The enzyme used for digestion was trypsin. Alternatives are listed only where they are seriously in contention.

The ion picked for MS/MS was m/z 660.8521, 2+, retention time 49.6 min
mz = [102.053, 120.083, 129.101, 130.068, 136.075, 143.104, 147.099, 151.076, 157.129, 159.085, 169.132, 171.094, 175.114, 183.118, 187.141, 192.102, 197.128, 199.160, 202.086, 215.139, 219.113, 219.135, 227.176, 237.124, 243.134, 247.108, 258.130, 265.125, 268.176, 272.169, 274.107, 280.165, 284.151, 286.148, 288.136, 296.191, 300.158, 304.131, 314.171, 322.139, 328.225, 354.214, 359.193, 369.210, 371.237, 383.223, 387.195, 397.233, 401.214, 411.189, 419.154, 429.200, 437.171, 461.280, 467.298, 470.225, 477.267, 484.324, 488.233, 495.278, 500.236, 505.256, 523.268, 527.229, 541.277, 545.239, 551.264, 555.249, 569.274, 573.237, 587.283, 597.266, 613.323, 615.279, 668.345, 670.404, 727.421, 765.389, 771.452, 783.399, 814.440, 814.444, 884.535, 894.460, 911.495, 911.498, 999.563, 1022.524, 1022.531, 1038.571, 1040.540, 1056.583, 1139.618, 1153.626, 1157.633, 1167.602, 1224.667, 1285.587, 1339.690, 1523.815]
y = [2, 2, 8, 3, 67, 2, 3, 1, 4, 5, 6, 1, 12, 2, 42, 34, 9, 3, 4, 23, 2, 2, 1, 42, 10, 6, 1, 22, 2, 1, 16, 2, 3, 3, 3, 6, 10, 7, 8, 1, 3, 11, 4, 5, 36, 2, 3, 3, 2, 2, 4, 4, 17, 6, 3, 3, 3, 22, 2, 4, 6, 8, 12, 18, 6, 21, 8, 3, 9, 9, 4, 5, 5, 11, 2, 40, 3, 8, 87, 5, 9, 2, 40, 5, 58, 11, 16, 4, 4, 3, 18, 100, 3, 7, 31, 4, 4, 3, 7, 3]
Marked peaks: 136.08 imm. Y; 169.13 internal-PV-CO; 197.13 internal-PV; 215.14 internal-IT; 237.12 a2+; 247.11 b2-H2O+; 288.14 internal-TW; 304.13 b3-H2O+; 322.14 b3+; 354.21 y3-NH3+; 371.24 y3+; 419.15 b4-H2O+; 437.17 b4+; 467.30 y4-NH3+; 484.32 y4+; 670.40 y5+; 771.45 y6+; 884.54 y7+; 999.56 y8+; 1038.57 y9-H2O+; 1056.58 y9+; 1139.62 y10-H2O+; 1157.63 y10+
Suggested sequence: YTGDITWLPVR (prob. 99%)
Mods: none | Theoretical neutral mass: 1319.6874 Da | Bond coverage: 8 of 10 | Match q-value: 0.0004 | Measured neutral mass: 1319.690 Da